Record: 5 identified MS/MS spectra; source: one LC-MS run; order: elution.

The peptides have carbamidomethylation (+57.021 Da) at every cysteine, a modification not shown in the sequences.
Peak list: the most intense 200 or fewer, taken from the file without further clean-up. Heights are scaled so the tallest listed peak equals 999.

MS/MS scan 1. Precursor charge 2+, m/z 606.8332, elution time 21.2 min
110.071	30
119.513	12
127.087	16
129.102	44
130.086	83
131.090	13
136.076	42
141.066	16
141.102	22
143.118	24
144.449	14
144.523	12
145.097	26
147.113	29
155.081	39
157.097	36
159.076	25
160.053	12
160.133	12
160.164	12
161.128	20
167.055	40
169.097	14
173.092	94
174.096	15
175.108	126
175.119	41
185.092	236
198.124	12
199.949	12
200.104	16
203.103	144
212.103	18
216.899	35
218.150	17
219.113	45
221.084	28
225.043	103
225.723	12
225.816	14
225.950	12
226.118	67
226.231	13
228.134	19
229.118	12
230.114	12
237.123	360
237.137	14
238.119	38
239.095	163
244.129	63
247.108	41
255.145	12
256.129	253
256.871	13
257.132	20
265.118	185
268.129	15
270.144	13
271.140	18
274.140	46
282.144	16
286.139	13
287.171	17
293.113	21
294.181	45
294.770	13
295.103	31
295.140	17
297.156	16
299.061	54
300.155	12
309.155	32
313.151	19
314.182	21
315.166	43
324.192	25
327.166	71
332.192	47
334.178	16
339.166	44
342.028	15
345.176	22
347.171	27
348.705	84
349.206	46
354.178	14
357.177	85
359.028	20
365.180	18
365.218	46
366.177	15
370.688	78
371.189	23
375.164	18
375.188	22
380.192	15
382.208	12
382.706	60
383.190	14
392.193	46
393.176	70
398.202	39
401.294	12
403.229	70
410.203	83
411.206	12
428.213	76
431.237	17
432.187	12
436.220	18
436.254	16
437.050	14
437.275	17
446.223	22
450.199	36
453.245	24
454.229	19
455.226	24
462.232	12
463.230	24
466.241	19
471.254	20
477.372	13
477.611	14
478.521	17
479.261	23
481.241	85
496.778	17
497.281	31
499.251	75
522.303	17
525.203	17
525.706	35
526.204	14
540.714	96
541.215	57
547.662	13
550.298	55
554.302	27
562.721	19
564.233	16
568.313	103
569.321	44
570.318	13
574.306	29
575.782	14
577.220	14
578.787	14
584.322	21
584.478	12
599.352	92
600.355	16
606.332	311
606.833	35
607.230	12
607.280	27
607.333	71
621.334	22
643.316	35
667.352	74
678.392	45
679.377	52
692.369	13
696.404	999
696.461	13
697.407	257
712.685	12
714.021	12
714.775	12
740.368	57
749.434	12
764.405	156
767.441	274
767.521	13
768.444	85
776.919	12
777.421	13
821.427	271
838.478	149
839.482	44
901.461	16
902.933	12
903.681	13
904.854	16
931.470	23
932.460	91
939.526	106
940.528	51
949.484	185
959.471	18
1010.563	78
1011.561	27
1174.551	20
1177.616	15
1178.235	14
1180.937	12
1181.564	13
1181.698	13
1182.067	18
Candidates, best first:
1. TTATAAPPVANAK - 99%
Chemical formula: C52H89N15O18
Matched intensity: 46%
Protein: Uncharacterized MYND Zn-finger protein (A0A0F7SPX4)
Location: 188-200
Species: Phaffia rhodozyma
Precursor neutral mass: 1211.652 Da
Fragment annotation: 147.113 = y(1) | 218.150 = y(2) | 332.192 = y(3) | 403.229 = y(4) | 599.352 = y(6) | 696.404 = y(7) | 348.705 = y(7)^2 | 767.441 = y(8) | 838.478 = y(9) | 939.526 = y(10) | 1010.563 = y(11) | 203.103 = b(2) | 274.140 = b(3) | 375.188 = b(4) | 446.223 = b(5) | 129.102 = y(1)-H2O | 130.086 = y(1)-NH3 | 314.182 = y(3)-H2O | 315.166 = y(3)-NH3 | 679.377 = y(7)-NH3 | 496.778 = y(11)-H2O^2 | 185.092 = b(2)-H2O | 256.129 = b(3)-H2O | 357.177 = b(4)-H2O | 428.213 = b(5)-H2O | 499.251 = b(6)-H2O | 175.108 = a(2) | 606.833 = p^2 | 141.102 = int(AP-CO) | 145.097 = int(TA-CO) | 155.081 = int(TA-H2O) | 169.097 = int(AP) | 173.092 = int(TA) | 226.118 = int(ATA-H2O) | 244.129 = int(ATA) | 294.181 = int(PPV) | 345.176 = int(TATA) | 365.218 = int(APPV) | 382.208 = int(PVAN) | 453.245 = int(PVANA) | 479.261 = int(PPVAN) | 550.298 = int(PPVANA) | 131.090 = y(1)-NH3 13C | 174.096 = int(TA) 13C | 257.132 = b(3)-H2O 13C | 349.206 = y(7)^2 13C | 600.355 = y(6) 13C | 697.407 = y(7) 13C | 768.444 = y(8) 13C | 839.482 = y(9) 13C | 940.528 = y(10) 13C | 1011.561 = y(11) 13C

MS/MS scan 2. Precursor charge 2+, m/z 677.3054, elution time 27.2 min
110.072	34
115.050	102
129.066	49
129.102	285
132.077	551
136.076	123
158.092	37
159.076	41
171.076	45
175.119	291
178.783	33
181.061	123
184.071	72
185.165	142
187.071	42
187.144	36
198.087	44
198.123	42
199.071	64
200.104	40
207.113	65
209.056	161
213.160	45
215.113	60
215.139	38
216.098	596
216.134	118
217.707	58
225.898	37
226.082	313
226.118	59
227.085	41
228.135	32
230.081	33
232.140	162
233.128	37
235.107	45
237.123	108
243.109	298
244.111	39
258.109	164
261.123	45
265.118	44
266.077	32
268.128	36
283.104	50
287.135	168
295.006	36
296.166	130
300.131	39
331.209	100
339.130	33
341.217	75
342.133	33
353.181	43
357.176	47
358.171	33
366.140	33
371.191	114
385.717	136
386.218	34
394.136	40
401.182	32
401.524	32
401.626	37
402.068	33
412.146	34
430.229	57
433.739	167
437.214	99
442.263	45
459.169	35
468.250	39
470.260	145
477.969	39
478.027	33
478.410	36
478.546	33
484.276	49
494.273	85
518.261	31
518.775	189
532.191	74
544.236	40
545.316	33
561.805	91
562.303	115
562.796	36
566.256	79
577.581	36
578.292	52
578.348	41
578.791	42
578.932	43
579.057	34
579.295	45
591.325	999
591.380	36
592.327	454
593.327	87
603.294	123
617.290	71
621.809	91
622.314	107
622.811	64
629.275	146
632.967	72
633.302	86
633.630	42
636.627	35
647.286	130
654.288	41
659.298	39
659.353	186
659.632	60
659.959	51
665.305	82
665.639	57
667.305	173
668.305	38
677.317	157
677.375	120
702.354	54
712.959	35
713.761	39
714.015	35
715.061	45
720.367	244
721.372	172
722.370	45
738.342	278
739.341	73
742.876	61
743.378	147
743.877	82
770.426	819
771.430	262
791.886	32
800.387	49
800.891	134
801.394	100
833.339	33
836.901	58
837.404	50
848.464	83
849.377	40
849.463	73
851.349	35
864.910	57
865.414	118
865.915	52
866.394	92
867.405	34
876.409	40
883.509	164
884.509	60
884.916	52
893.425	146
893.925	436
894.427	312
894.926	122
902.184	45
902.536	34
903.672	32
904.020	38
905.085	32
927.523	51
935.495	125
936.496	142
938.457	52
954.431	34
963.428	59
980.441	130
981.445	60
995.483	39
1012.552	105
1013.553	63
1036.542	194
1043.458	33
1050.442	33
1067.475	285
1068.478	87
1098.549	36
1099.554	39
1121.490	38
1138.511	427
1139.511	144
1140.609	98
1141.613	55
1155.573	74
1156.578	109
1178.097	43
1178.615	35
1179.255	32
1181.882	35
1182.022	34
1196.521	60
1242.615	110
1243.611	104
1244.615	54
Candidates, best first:
1. SQASNQATEFDR - 99%
Chemical formula: C54H84N18O23
Matched intensity: 17%
Protein: Endoplasmic reticulum transmembrane protein (A0A0F7SX87)
Location: 177-188
Species: Phaffia rhodozyma
Precursor neutral mass: 1352.596 Da
Fragment annotation: 175.119 = y(1) | 437.214 = y(3) | 566.256 = y(4) | 667.305 = y(5) | 738.342 = y(6) | 866.394 = y(7) | 980.441 = y(8) | 1067.475 = y(9) | 1138.511 = y(10) | 216.098 = b(2) | 287.135 = b(3) | 158.092 = y(1)-NH3 | 849.377 = y(7)-NH3 | 1050.442 = y(9)-NH3 | 1121.490 = y(10)-NH3 | 198.087 = b(2)-H2O | 199.071 = b(2)-NH3 | 668.305 = y(5) 13C | 739.341 = y(6) 13C | 867.405 = y(7) 13C | 981.445 = y(8) 13C | 1068.478 = y(9) 13C | 1139.511 = y(10) 13C

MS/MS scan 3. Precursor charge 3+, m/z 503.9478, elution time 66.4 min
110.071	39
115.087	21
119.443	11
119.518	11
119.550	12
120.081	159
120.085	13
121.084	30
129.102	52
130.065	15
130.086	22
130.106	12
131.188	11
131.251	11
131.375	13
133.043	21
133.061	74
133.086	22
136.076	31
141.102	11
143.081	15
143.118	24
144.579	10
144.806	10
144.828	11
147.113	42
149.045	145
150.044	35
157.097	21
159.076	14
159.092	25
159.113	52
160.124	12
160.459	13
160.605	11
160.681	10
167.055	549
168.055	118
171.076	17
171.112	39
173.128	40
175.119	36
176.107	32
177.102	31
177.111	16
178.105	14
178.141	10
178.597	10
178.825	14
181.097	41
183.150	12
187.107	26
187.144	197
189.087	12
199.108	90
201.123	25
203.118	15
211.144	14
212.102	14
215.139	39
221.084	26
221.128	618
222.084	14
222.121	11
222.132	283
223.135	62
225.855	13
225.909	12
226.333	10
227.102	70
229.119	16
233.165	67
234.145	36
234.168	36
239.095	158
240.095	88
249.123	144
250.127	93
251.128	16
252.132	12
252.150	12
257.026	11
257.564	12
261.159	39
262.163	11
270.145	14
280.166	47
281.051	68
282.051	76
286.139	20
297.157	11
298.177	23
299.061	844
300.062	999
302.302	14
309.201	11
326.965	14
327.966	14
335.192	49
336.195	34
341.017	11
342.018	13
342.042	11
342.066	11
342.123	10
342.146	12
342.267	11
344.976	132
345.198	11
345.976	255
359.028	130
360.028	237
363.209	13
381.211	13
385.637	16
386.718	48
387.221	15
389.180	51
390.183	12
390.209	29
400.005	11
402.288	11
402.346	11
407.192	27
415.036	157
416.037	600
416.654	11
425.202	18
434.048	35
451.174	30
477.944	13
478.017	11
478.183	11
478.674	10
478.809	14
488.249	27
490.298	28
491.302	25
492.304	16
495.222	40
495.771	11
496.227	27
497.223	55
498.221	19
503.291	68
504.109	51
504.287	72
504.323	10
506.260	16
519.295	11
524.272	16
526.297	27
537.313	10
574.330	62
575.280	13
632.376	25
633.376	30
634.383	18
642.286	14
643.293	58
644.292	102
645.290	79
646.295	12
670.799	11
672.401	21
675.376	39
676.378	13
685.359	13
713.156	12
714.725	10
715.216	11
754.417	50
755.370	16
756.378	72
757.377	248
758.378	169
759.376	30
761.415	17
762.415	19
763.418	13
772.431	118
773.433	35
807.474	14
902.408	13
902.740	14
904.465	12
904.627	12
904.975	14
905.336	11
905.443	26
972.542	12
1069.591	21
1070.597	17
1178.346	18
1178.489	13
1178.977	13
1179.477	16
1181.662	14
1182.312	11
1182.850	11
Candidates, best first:
1. TIPEPTVPTAIQSR - 90%
Chemical formula: C66H112N18O22
Matched intensity: 7%
Protein: peptide-methionine (S)-S-oxide reductase (A0A0F7SU22)
Location: 77-90
Species: Phaffia rhodozyma
Precursor neutral mass: 1508.822 Da
Fragment annotation: 175.119 = y(1) | 390.209 = y(3) | 252.150 = y(4)^2 | 574.330 = y(5) | 675.376 = y(6) | 772.431 = y(7) | 386.718 = y(7)^2 | 972.542 = y(9) | 1069.591 = y(10) | 215.139 = b(2) | 754.417 = y(7)-H2O | 526.297 = y(10)-H2O^2 | 187.144 = a(2) | 387.221 = y(7)^2 13C | 676.378 = y(6) 13C | 773.433 = y(7) 13C | 1070.597 = y(10) 13C

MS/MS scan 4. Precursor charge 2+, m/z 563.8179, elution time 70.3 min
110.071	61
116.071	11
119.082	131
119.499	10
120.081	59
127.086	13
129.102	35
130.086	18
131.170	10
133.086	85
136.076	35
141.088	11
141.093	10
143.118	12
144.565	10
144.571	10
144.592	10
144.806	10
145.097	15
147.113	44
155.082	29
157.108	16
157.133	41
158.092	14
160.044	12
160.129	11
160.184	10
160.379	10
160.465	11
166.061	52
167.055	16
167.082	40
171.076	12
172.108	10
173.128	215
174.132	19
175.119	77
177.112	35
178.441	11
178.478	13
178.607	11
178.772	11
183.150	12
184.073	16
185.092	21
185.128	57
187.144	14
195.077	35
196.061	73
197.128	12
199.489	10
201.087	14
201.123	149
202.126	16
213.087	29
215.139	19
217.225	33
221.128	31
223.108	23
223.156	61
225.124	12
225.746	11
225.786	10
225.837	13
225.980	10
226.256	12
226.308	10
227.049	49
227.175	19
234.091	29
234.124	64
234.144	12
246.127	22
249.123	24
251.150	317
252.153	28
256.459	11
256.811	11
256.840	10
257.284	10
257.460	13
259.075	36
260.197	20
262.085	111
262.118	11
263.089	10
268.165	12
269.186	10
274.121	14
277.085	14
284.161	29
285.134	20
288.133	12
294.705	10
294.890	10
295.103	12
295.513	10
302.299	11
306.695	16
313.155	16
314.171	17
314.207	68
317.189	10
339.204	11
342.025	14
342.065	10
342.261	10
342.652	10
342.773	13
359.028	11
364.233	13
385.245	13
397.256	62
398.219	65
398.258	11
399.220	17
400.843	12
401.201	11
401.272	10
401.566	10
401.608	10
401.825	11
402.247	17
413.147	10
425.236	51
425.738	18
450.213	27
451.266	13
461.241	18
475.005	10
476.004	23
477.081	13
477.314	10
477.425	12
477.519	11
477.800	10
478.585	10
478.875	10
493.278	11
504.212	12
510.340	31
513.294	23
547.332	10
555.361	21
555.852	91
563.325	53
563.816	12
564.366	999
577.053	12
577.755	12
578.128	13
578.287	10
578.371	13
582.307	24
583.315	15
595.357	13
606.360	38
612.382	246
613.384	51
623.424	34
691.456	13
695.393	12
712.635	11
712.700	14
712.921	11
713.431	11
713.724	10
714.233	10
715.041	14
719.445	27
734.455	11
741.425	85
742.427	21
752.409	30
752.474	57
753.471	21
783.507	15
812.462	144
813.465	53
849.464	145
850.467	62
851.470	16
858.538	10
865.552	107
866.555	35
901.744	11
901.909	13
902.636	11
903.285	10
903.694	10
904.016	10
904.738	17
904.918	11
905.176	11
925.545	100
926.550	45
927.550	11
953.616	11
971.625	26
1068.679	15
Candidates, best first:
1. TCLELLHLK - 90%
Chemical formula: C50H87N13O14S
Matched intensity: 11%
Protein: 3'-5' exonuclease (A0A0F7SN75)
Location: 444-452
Species: Phaffia rhodozyma
Precursor neutral mass: 1125.621 Da
Fragment annotation: 147.113 = y(1) | 260.197 = y(2) | 397.256 = y(3) | 510.340 = y(4) | 623.424 = y(5) | 752.474 = y(6) | 865.552 = y(7) | 513.294 = y(8)^2 | 262.085 = b(2) | 504.212 = b(4) | 129.102 = y(1)-H2O | 130.086 = y(1)-NH3 | 734.455 = y(6)-H2O | 234.091 = a(2) | 563.816 = p^2 | 110.071 = imm H | 263.089 = b(2) 13C | 398.258 = y(3) 13C | 753.471 = y(6) 13C | 866.555 = y(7) 13C
Likely co-fragmented peptide: SILAEPLQVR, 2+, precursor 563.33. Ions: 175.119 = y(1) | 201.123 = b(2) | 314.207 = b(3) | 385.245 = b(4) | 402.247 = y(3) | 612.382 = y(5) | 741.425 = y(6) | 812.462 = y(7) | 925.545 = y(8)

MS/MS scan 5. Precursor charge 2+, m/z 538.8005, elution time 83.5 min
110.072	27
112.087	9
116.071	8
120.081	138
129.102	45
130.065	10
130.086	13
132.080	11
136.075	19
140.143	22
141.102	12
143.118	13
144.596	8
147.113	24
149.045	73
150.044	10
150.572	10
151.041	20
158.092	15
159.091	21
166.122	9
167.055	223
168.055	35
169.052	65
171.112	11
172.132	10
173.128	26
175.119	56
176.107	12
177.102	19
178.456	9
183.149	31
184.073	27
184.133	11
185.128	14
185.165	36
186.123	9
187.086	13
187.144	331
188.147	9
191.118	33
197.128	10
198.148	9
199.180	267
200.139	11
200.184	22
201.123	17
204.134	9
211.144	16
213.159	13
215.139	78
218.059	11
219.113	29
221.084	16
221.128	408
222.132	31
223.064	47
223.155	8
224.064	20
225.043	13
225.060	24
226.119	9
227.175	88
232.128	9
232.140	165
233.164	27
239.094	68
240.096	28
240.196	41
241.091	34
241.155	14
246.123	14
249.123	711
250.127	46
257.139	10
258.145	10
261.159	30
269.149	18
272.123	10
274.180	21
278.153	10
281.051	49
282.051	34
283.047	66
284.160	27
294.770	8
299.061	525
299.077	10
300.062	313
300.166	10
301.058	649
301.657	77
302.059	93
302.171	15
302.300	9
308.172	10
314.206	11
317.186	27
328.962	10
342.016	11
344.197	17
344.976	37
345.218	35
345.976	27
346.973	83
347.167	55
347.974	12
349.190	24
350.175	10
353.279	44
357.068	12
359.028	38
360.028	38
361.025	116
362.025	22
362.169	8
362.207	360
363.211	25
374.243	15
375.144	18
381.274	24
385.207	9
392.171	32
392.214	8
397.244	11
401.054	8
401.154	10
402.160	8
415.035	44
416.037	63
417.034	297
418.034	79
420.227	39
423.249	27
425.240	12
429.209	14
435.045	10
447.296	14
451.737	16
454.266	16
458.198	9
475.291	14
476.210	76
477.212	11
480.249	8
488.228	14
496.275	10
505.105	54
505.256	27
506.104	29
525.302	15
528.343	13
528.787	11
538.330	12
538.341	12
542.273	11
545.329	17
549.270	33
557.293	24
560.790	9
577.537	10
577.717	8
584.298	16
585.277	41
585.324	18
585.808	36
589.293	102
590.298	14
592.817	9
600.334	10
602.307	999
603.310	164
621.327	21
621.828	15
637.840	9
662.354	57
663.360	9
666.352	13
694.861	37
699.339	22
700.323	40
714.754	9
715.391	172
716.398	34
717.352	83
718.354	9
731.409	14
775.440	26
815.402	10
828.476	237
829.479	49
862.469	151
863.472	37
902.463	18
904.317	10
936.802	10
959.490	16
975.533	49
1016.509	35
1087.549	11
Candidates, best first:
1. TFLIPIGCR - 98%
Chemical formula: C49H81N13O12S
Matched intensity: 35%
Protein: Uncharacterized protein (A0A0F7SKI6)
Location: 235-243
Species: Phaffia rhodozyma
Precursor neutral mass: 1075.586 Da
Fragment annotation: 175.119 = y(1) | 392.171 = y(3) | 505.256 = y(4) | 602.307 = y(5) | 301.657 = y(5)^2 | 715.391 = y(6) | 828.476 = y(7) | 249.123 = b(2) | 362.207 = b(3) | 475.291 = b(4) | 158.092 = y(1)-NH3 | 375.144 = y(3)-NH3 | 488.228 = y(4)-NH3 | 585.277 = y(5)-NH3 | 344.197 = b(3)-H2O | 221.128 = a(2) | 447.296 = a(4) | 374.243 = int(FLI) | 112.087 = imm R-NH3 | 120.081 = imm F | 222.132 = a(2) 13C | 250.127 = b(2) 13C | 363.211 = b(3) 13C | 603.310 = y(5) 13C | 716.398 = y(6) 13C | 829.479 = y(7) 13C

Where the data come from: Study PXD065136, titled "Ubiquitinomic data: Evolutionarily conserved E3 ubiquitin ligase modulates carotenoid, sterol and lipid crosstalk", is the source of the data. The sample was obtained from Phaffia rhodozyma. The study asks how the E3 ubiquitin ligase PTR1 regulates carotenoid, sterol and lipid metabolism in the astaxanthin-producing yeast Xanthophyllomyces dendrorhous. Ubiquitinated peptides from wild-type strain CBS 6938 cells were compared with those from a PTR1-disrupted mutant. Experimental condition: strain: CBS 6938; genotype: wild type; material: cells; time: 12 h culture; extract: K-ε-GG ubiquitin remnant peptide enrichment. Proteolytic enzyme: trypsin. Instrument: Q Exactive HF-X; fragmentation: HCD.